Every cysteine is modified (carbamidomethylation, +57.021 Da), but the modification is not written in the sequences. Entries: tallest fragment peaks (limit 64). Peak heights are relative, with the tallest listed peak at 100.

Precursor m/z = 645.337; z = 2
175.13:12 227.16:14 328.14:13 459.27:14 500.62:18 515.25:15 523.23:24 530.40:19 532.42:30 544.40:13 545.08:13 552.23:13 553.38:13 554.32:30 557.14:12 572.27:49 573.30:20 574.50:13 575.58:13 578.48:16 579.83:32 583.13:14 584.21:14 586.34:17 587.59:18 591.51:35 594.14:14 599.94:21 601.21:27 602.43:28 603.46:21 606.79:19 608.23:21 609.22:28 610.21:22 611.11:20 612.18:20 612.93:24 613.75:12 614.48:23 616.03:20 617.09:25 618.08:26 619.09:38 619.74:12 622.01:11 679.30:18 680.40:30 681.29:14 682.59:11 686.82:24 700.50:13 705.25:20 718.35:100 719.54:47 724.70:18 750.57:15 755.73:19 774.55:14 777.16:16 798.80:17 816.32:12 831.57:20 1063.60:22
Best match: ILTMIPTDEEK
Certainty: 90%
Other contenders: none found
Mods: none | Calculated monoisotopic mass: 1288.6585 Da | Backbone bonds with an ion: 4 of 10 | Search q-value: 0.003 | Protein: FH1/FH2 domain-containing protein 3 (FHOD3, Q2V2M9) | Taxon: Homo sapiens | Order taken from the database: P6-K11
Annotated peaks:
175.13 12 none
227.16 14 b2
328.14 13 b3
459.27 14 b4
500.62 18 none
515.25 15 none
523.23 24 none
530.40 19 none
532.42 30 y9++
544.40 13 none
545.08 13 none
552.23 13 none
553.38 13 none
554.32 30 b5-H2O
557.14 12 none
572.27 49 b5
573.30 20 b5 isotope
574.50 13 none
575.58 13 none
578.48 16 none
579.83 32 y10-H2O++
583.13 14 none
584.21 14 none
586.34 17 none
587.59 18 none
591.51 35 none
594.14 14 none
599.94 21 none
601.21 27 none
602.43 28 none
603.46 21 none
606.79 19 none
608.23 21 none
609.22 28 none
610.21 22 none
611.11 20 none
612.18 20 none
612.93 24 none
613.75 12 none
614.48 23 none
616.03 20 none
617.09 25 none
618.08 26 none
619.09 38 none
619.74 12 none
622.01 11 none
679.30 18 none
680.40 30 none
681.29 14 none
682.59 11 none
686.82 24 none
700.50 13 none
705.25 20 none
718.35 100 y6
719.54 47 y6 isotope
724.70 18 none
750.57 15 none
755.73 19 none
774.55 14 none
777.16 16 none
798.80 17 none
816.32 12 none
831.57 20 y7
1063.60 22 y9

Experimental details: Species sampled: Homo sapiens. Recorded for this sample: strain: 38HK (HPV38 E6/E7-transformed keratinocytes); material: nuclear protein extract; extract: tandem affinity purification (IgG then calmodulin). Protease used: trypsin. Mass spectrometer LTQ Orbitrap Elite, fragmentation CID. Fragments were measured at unit resolution, so match them within 0.5 m/z.